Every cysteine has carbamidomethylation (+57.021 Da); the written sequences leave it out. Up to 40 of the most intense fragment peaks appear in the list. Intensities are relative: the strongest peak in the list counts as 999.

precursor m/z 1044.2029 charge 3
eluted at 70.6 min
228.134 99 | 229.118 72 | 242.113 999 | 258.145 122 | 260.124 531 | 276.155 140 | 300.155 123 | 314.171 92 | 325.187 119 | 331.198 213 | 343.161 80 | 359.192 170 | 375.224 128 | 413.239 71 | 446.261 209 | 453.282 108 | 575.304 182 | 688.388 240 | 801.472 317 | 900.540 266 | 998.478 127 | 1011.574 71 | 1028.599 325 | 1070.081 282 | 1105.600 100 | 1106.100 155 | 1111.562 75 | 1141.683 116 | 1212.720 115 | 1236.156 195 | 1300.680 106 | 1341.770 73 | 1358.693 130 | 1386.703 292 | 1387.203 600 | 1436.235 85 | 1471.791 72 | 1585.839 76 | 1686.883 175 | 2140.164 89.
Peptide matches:
* STAVGDEGGFAPNLKTDEEAIQVILEAVEK (99%)
PTMs: none | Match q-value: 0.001 | Protein match: Enolase (eno, A3DBQ5) | Organism: Acetivibrio thermocellus | Neutral mass: 3129.587 Da
Annotated peaks: 228.134 internal NL; 229.118 internal VE; 242.113 b3-18; 258.145 y2-18; 260.124 b3; 276.155 y2; 300.155 internal EAV; 314.171 internal EAI; 325.187 internal PNL; 331.198 a4; 343.161 internal AVGD; 359.192 b4; 375.224 y3; 413.239 internal LEAV; 446.261 y4; 453.282 internal PNLK; 575.304 y5; 688.388 y6; 801.472 y7; 900.540 y8; 1011.574 y9-17; 1028.599 y9; 1070.081 y19(2+); 1105.600 y20(2+); 1106.100 y20(2+) iso1; 1141.683 y10; 1212.720 y11; 1236.156 y23(2+); 1300.680 y24(2+); 1341.770 y12; 1386.703 y26(2+); 1387.203 y26(2+) iso1; 1436.235 y27(2+); 1585.839 y14; 1686.883 y15

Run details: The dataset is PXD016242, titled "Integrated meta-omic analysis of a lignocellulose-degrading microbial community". Conditions of this sample: organism: SEM1b microbial consortium (Ruminiclostridium thermocellum, Coprothermobacter proteolyticus, Methanothermobacter thermautotrophicus and others); material: cells from culture; medium: spruce cellulose medium; time: 23 h. Cleaved with trypsin. The peptide ions were fragmented by HCD; the mass spectrometer was Q Exactive.